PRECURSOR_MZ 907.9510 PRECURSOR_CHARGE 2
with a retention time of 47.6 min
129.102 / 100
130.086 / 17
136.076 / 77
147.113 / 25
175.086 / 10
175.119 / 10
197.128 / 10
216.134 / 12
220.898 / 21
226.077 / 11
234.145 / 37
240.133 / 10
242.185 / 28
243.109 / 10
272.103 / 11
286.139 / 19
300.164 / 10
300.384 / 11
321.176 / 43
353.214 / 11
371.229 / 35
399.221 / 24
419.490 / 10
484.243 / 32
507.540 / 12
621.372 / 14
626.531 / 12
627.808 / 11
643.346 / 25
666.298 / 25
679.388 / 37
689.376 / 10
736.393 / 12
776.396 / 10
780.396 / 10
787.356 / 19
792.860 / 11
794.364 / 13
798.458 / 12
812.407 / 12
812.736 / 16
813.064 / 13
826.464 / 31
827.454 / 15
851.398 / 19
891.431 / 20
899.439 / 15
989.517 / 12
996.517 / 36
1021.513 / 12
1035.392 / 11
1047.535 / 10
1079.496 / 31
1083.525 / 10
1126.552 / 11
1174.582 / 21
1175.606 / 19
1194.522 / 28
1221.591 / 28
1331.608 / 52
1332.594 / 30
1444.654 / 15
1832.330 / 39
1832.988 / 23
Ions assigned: {"147.11": "y1", "234.15": "y2", "321.18": "y3", "484.24": "y4", "794.36": "y6", "1079.50": "y9", "1194.52": "y10", "1331.61": "y11", "666.30": "y11²⁺", "1444.65": "y12", "787.36": "y13²⁺", "851.40": "y14²⁺", "242.19": "b2", "371.23": "b3", "621.37": "b5", "736.39": "b6", "1021.51": "b9", "129.10": "y1-H2O", "130.09": "y1-NH3", "216.13": "y2-H2O", "353.21": "b3-H2O", "776.40": "b7-NH3", "899.44": "parent-NH3²⁺", "286.14": "int. DGL", "136.08": "Imm-Y"}
Best candidate: IKEIHDGLDFYYSSK
Posterior probability: 0.99
PTMs: none; Elemental formula: C84H123N19O26; Mass error: -0.7 ppm; Explained intensity: 52%; Cleavages seen: 11 of 14; Taxon: Homo sapiens; Neutral mass: 1813.887 Da; Order not shown by the fragments: G7-D9, F10-Y11

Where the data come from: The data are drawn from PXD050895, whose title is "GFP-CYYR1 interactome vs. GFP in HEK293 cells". The sample derives from Homo sapiens. Experimental condition: strain: HEK293; material: cell lysate; extract: GFP-Trap affinity pull-down. The digesting enzyme was trypsin. MS instrument: Q Exactive HF-X | fragmentation: HCD.